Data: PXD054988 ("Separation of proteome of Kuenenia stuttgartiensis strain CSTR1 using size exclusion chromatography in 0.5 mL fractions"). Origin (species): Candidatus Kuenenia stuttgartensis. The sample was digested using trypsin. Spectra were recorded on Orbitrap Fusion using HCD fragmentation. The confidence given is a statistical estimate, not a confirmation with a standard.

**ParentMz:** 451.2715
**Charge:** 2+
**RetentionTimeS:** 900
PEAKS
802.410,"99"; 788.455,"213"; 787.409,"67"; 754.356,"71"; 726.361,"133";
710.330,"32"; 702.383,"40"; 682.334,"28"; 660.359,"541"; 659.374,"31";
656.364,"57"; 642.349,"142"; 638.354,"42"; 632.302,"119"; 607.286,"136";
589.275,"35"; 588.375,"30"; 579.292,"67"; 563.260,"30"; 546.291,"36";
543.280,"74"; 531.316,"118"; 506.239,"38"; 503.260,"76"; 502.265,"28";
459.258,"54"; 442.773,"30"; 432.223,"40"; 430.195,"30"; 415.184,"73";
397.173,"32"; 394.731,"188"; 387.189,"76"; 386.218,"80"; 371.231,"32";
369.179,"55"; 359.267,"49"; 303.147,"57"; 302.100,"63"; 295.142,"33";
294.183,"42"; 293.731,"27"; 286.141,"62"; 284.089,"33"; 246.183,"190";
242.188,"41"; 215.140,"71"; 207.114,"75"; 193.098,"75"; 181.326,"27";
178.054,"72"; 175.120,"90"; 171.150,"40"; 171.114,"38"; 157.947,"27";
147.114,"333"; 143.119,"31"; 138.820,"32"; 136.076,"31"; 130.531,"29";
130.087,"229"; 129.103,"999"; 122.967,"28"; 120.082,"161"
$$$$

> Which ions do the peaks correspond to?
y1-H2O 129.103, y6 660.359, y1 147.114, y1-NH3 130.087, y7 788.455, y2 246.183, y7 2+ 394.731, y6-H2O 642.349, y5 531.316, y7-NH3 2+ 386.218, b5 543.280, internal EGDI 415.184, internal EGD 302.100, internal GDI 286.141, b6 656.364, y3 359.267, b6-H2O 638.354, b2 242.188, internal EGD-H2O 284.089, b3 371.231, internal KEGD 430.195

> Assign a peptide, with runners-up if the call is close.
IKEGDIVK (near certain)
Probable second peptide in the scan: VGIEAGAER (2+, m/z 451.24): y1 175.120, y4 432.223, y5 503.260, y6 632.302, y8 802.410